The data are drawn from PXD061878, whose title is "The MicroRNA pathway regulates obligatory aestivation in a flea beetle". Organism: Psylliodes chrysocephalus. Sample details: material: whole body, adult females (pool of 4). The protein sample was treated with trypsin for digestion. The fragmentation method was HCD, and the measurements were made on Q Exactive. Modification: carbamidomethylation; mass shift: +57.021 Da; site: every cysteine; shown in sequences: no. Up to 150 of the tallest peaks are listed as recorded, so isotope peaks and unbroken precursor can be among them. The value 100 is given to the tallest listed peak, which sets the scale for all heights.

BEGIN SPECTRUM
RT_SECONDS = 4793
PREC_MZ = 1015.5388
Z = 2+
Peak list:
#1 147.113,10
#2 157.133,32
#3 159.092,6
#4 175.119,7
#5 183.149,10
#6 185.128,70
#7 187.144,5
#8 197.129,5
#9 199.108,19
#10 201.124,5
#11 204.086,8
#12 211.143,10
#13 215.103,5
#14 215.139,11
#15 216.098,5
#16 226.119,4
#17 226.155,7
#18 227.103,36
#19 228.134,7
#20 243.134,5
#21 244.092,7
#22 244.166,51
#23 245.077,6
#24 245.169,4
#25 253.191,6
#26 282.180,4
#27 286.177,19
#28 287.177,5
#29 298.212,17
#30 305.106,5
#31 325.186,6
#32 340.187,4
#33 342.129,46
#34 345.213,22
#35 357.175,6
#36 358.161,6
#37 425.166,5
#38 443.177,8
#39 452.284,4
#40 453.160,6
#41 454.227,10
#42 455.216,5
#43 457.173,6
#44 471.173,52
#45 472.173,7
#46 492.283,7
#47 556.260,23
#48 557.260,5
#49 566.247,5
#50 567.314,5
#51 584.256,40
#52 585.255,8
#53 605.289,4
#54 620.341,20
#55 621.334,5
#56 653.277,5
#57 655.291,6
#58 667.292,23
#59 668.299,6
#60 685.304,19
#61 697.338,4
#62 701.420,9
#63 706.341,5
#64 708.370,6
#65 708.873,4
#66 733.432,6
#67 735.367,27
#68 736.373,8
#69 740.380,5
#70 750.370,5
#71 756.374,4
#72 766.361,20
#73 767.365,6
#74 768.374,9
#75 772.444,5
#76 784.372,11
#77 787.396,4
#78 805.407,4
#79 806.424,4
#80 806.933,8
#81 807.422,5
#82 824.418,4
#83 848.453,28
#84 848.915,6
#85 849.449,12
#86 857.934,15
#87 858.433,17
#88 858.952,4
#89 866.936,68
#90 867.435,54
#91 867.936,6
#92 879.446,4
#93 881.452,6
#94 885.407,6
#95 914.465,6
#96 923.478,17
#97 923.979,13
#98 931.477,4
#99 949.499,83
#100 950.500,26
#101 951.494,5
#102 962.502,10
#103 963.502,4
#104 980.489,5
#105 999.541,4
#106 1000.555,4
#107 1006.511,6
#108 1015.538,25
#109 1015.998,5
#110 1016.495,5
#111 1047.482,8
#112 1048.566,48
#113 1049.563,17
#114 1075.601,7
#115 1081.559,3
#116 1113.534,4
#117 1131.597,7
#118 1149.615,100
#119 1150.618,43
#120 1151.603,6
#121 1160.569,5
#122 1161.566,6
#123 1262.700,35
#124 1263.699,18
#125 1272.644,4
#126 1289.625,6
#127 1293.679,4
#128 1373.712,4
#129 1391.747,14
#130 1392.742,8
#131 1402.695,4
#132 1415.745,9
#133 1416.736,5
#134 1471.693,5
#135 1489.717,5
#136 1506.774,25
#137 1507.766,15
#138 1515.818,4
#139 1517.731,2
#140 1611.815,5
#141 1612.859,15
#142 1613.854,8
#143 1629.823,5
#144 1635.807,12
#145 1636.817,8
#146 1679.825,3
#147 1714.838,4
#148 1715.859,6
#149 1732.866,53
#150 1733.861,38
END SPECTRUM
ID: ALLPEDELTVTIDQFTPK
Assignment confidence: 99%
Modified residues: none | Calculated monoisotopic mass: 2029.0619 Da | Mass error: +0.5 ppm | Backbone bonds with an ion: 16 of 17 | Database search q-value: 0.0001 | Protein match: Carboxylic ester hydrolase (PSYICH_LOCUS9903, A0A9P0CVE0) | Location: 323-340 | Organism: Psylliodes chrysocephalus | Stretches of unproven order: A1-L2
Explained peaks:
y10: 1149.615
y8: 949.499
b2: 185.128
y15++: 866.936
y15++ M+1: 867.435
y15: 1732.866
int(PEDE): 471.173
y2: 244.166
y9: 1048.566
int(PED): 342.129
y10 M+1: 1150.618
int(PEDEL): 584.256
y15 M+1: 1733.861
int(PE): 227.103
y11: 1262.700
a2: 157.133
y7: 848.453
y6: 735.367
y8 M+1: 950.500
y13: 1506.774
p++: 1015.538
y3: 345.213
y5: 620.341
int(TP): 199.108
int(PEDELT): 685.304
y11 M+1: 1263.699
y16++: 923.478
b3: 298.212
y9 M+1: 1049.563
y15-H2O++ M+1: 858.433
y15-H2O++: 857.934
y13 M+1: 1507.766
y12: 1391.747
y16++ M+1: 923.979
y7 M+1: 849.449
y14: 1635.807
int(LT): 215.139
int(LP): 211.143
int(LP-CO): 183.149
y1: 147.113
b7: 768.374
y14 M+1: 1636.817
y12 M+1: 1392.742
int(PEDEL) M+1: 585.255
y6 M+1: 736.373
int(DQ): 244.092
y2-H2O: 226.155
y4: 492.283
y10-H2O: 1131.597
int(PEDE) M+1: 472.173
y15++ M+2: 867.936
int(ED): 245.077
y16-H2O++: 914.465
int(DEL): 358.161
int(IDQ): 357.175
b7-H2O: 750.370
int(LPED): 455.216
int(EL): 243.134
int(TV): 201.124
a7: 740.380
int(LT-CO): 187.144
int(LT-H2O): 197.129
int(DQ-CO): 216.098
int(LPE): 340.187
y2 M+1: 245.169